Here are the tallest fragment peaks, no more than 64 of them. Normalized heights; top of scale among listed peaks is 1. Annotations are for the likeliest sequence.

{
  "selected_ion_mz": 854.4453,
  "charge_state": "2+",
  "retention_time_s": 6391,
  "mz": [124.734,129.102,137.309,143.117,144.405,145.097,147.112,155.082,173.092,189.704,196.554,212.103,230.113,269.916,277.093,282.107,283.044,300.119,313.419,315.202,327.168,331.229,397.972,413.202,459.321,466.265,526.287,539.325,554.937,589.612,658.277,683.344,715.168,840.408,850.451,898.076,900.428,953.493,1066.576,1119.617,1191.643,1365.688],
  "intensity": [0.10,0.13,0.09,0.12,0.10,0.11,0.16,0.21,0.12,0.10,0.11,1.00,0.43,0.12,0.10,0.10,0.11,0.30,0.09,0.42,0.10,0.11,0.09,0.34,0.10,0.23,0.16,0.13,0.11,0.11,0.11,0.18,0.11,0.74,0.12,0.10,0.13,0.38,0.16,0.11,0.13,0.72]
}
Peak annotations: {"147.112": "y1 +K", "466.265": "y4 +GYV", "840.408": "y8", "953.493": "y9 +L", "1066.576": "y10 +L", "1365.688": "y13 +PSD", "683.344": "y13 2+", "173.092": "b2 +AT", "230.113": "b3 +G", "129.102": "y1-H2O", "155.082": "b2-H2O", "212.103": "b3-H2O", "145.097": "a2", "282.107": "internal-PSD-H2O", "300.119": "internal-PSD", "413.202": "internal-LPSD", "526.287": "internal-PSDLL"}
Likeliest peptide: ATGLPSDLLGTTDGYVK
Confidence: 99%
Elemental formula: C75H122N18O27; Matched intensity: 64%; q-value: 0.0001; Protein match: Perforin 1 (perf1, B2RFS5); Observed mass: 1706.876 Da; Stretches of unproven order: A1-T2, P5-D7, G10-D13, G14-V16

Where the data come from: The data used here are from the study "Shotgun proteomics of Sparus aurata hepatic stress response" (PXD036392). The biological material was derived from Sparus aurata. Recorded for this sample: material: liver; trial: net handling; time: 45 days. Digestion: trypsin. Mass spectrometer: Q Exactive.